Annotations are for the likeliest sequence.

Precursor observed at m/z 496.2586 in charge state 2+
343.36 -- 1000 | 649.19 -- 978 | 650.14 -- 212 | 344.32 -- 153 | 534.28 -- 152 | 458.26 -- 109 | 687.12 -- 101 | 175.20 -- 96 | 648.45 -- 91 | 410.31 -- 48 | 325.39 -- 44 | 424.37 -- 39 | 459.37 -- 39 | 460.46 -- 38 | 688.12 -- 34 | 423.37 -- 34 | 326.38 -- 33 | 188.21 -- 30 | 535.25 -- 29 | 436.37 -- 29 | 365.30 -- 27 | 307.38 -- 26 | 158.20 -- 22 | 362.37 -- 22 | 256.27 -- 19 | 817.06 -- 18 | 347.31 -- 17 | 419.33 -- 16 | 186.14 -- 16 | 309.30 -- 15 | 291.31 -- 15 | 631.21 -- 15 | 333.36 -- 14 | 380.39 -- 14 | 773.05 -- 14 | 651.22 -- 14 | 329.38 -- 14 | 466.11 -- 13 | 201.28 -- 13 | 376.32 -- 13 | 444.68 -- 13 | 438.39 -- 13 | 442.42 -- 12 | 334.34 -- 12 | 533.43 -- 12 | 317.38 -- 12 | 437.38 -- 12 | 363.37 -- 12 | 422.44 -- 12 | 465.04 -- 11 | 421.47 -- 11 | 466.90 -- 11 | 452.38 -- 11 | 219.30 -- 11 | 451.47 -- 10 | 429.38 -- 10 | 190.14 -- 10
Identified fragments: y1 +R 175.20 | y3 +PA 343.36 | y4 +D 458.26 | b1 +(itraq8)-G 362.37 | b3 +GD 534.28 | b4 +D 649.19 | y1-NH3 158.20 | y3-H2O 325.39 | y4 M+1 459.37 | b3 M+1 535.25 | b4 M+1 650.14
Call: (itraq8)-GGDDPAR, confident, 98%
Molecular formula: C33[13C]7H66N13[15N]O15
Intensity explained: 71%
Cleavages seen: 4 of 6
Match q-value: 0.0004
Precursor neutral mass: 990.503 Da

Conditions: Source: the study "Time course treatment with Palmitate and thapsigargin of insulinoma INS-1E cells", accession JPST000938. Organism: Rattus rattus. Experimental condition: material: INS-1E insulinoma cells; strain: INS-1E. Digest: trypsin. Fragmentation was carried out by CID, with LTQ Orbitrap Velos as the instrument. Expect fragment mass errors of up to 0.5 m/z.